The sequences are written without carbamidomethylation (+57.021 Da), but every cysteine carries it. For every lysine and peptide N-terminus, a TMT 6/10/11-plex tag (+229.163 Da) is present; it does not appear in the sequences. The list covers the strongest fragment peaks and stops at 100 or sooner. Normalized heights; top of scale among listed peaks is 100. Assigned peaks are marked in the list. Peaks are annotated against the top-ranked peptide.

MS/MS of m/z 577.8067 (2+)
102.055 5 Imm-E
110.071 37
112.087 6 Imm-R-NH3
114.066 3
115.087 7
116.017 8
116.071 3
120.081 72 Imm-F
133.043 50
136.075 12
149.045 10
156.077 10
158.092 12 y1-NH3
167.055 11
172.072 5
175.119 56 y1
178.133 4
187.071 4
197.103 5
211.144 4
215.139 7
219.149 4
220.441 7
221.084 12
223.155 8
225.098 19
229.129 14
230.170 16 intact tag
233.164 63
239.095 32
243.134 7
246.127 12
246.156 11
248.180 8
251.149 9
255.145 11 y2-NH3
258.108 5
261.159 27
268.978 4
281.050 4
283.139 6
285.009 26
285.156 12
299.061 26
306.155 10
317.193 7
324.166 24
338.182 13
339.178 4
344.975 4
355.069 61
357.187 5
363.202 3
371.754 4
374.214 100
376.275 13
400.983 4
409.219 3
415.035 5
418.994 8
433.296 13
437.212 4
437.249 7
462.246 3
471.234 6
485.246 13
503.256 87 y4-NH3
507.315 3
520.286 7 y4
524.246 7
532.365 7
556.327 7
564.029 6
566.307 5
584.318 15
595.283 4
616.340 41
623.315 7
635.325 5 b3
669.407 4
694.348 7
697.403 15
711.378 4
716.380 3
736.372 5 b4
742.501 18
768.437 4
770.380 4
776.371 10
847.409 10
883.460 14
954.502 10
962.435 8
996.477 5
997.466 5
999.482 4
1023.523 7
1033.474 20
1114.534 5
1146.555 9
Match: FEETFPR
Assignment confidence: 75%

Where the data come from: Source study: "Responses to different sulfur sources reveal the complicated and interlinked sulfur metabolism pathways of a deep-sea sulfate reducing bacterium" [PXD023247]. Sample from Oceanidesulfovibrio marinus. Sample details: run type: fraction series; strain: CS1; material: cells. Proteolysis: trypsin. Fragmentation: HCD; instrument: Q Exactive Plus.